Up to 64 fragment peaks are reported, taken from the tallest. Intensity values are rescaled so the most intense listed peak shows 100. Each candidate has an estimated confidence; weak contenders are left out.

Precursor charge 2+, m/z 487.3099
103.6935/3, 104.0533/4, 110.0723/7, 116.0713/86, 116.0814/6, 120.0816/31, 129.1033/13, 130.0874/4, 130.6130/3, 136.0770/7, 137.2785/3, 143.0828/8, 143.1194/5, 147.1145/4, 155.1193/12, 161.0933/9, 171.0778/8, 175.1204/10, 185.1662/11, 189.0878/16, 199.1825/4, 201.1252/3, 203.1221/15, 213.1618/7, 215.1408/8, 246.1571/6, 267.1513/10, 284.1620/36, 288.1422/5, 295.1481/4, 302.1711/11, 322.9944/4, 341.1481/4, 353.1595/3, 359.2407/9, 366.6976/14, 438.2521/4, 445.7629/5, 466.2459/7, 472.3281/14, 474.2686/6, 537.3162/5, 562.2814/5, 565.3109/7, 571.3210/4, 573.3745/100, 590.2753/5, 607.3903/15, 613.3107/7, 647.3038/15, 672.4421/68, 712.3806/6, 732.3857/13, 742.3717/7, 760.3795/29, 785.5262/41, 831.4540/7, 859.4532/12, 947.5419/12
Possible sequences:
- STLVTLLAR (99%)
Mods: none | Chemical formula: C43H80N12O13 | Precursor error: +8.7 ppm | Share of listed intensity explained: 45% | Bond coverage: 7 of 8 | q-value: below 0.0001
Peak annotations: 161.09 (a2+) | 171.08 (b2-H2O+) | 175.12 (y1+) | 185.17 (int(LV-CO)) | 189.09 (b2+) | 201.13 (int(VT)) | 213.16 (int(LV)) | 215.14 (int(TL)) | 246.16 (y2+) | 284.16 (b3-H2O+) | 302.17 (b3+) | 359.24 (y3+) | 472.33 (y4+) | 573.37 (y5+) | 672.44 (y6+) | 785.53 (y7+)

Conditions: Sample conditions: material: cells; genotype: wild type; treatment: electron donor: methanol; dose: 20 mM; medium: sulfate basal medium with cobalt and vitamin B12; time: mid-exponential phase. The proteins were cleaved with trypsin. MS/MS on Orbitrap Exploris 480, fragmentation by HCD.